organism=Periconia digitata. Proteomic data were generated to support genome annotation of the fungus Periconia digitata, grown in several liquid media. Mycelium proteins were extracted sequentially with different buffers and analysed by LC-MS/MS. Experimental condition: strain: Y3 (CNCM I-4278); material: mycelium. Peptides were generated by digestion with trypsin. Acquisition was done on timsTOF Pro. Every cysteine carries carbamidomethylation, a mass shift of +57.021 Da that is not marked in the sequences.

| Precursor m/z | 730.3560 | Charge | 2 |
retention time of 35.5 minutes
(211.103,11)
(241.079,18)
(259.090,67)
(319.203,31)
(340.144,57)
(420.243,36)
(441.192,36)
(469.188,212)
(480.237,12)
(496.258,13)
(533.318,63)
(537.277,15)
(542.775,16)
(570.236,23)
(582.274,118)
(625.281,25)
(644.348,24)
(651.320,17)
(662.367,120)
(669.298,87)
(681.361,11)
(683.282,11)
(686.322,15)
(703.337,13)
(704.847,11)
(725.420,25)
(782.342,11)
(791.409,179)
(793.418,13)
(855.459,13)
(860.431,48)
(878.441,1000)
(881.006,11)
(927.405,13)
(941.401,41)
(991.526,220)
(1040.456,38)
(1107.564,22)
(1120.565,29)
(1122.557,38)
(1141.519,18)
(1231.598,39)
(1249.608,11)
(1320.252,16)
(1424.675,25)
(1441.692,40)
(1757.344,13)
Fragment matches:
y8 878.441
y9 991.526
b4 469.188
y7 791.409
y6 662.367
b5 582.274
b6 669.298
int(EE) 259.090
b3 340.144
y8-H2O 860.431
y11-H2O 1231.598
y4 420.243
a4 441.192
y10 1120.565
int(EE-H2O) 241.079
b10 1141.519
y11 1249.608
Peptide call: [-17.0265]-QVEEISEELTTAK, almost certain, 99%
Elemental formula: C62H102N14O26
Error: -7.9 ppm
Explained intensity: 79%
Backbone bonds with an ion: 8 of 12
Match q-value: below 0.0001
Protein's organism: Periconia digitata